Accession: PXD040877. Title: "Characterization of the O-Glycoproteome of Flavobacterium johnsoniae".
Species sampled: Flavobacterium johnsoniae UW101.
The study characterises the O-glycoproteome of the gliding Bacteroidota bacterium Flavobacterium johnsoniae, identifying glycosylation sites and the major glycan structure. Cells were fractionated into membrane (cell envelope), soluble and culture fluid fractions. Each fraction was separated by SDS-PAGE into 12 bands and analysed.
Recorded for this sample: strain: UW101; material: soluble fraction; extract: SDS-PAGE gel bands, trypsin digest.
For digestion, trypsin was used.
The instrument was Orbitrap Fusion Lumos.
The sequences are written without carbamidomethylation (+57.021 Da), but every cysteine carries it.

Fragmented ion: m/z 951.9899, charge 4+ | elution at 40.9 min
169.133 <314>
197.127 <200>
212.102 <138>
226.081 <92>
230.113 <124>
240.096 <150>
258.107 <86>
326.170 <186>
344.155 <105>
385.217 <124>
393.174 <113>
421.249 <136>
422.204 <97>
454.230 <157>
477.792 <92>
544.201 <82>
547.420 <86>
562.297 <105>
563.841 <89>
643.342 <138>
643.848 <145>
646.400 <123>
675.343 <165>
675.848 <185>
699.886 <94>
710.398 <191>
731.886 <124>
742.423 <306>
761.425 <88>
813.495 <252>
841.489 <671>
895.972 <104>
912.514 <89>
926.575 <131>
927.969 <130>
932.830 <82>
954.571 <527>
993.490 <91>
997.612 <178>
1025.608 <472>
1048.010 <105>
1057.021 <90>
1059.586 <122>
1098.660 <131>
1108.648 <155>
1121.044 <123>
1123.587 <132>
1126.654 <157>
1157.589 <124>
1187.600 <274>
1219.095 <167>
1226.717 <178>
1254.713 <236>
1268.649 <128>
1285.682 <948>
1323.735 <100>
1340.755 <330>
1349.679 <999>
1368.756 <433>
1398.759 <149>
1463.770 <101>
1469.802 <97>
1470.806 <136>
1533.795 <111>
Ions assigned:
710.398 y5
1123.587 y9
562.297 y9++
1349.679 y11
675.343 y11++
731.886 y12++
1533.795 y13
927.969 y16++
1121.044 y19++
1219.095 y21++
385.217 b3
742.423 b6
841.489 b7
421.249 b7++
954.571 b8
477.792 b8++
1025.608 b9
1126.654 b10
1254.713 b11
1368.756 b12
646.400 y5-CH4SO
761.425 y6-CH4SO
1059.586 y9-CH4SO
1285.682 y11-CH4SO
643.342 y11-CH4SO++
1398.759 y12-CH4SO
699.886 y12-CH4SO++
1469.802 y13-CH4SO
895.972 y16-CH4SO++
1048.010 y18-NH3++
1108.648 b10-H2O
1268.649 b23-NH3++
813.495 a7
926.575 a8
997.612 a9
1098.660 a10
1226.717 a11
1340.755 a12
169.133 PV-CO internal
197.127 PV internal
212.102 NP internal
230.113 TQ internal
240.096 EQ-H2O internal
258.107 EQ internal
326.170 PVE internal
344.155 TQN internal
393.174 GTYA internal
454.230 PVEQ internal
643.848 y11-CH4SO++ iso1
675.848 y11++ iso1
1470.806 y13-CH4SO iso1
Interpretation: LDRPFLVLATQNPVEQEGTYALPEAQVDRFM(ox)LK
Match probability: 90%
Elemental formula: C171H270N44O52S; Precursor error: -6.6 ppm; Explained intensity: 89%; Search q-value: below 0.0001; Taxon: Flavobacterium johnsoniae; Measured neutral mass: 3803.930 Da